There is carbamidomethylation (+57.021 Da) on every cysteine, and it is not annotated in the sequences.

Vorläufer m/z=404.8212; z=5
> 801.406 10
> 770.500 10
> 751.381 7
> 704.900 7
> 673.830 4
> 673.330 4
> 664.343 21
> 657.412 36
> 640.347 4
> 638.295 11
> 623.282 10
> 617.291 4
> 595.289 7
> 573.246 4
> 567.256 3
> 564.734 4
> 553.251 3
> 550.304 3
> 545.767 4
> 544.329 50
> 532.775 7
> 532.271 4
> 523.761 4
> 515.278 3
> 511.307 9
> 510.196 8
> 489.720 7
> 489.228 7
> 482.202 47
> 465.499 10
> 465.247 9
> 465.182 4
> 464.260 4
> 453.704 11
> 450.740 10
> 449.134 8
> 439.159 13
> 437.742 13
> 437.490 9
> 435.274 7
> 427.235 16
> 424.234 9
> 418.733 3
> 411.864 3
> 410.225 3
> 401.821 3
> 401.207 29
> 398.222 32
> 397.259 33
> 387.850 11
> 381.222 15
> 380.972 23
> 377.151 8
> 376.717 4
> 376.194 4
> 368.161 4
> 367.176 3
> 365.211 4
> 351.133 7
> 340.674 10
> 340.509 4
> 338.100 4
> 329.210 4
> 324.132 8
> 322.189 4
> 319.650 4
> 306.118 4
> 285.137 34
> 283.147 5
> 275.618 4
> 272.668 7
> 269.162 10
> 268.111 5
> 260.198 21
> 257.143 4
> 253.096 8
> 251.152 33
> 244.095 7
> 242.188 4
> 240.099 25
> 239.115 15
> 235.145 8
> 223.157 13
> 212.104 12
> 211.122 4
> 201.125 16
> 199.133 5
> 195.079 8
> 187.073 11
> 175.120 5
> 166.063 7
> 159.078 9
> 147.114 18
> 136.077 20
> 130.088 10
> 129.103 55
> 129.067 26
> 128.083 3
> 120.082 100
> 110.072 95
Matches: {"QQQDLKADHDALLFHLK": "99%"}
Calculated monoisotopic mass: 2019.0538 Da | Mass error: +7.8 ppm | Intensity explained: 60% | Protein match: Asialoglycoprotein receptor 2 (ASGR2, P07307) | Position in protein: 135-151 | Species: Homo sapiens | Observed mass: 2019.070 Da | Stretches of unproven order: Q1-K6, A7-D8, H9-A11
Peak identities: 147.114 [y1], 260.198 [y2], 397.259 [y3], 199.133 [y3^2], 544.329 [y4], 272.668 [y4^2], 657.412 [y5], 329.210 [y5^2], 770.500 [y6], 365.211 [y9^3], 640.347 [y11^2], 427.235 [y11^3], 129.103 [y1-18], 130.088 [y1-17], 242.188 [y2-18], 239.115 [b2-18], 240.099 [b2-17], 367.176 [b3-18], 368.161 [b3-17], 482.202 [b4-18], 595.289 [b5-18], 523.761 [b9-18^2], 673.330 [b12-18^2], 673.830 [b12-17^2], 159.078 [internal AD-28], 187.073 [internal AD], 223.157 [internal HL-28], 244.095 [internal QD], 251.152 [internal HL], 253.096 [internal DH], 257.143 [internal FH-28], 285.137 [internal FH], 324.132 [internal ADH], 398.222 [internal LFH], 439.159 [internal ADHD], 511.307 [internal LLFH], 110.072 [immonium H], 120.082 [immonium F]

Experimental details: The sample originates from Homo sapiens. Peptides were generated by digestion with trypsin. Fragmented by HCD.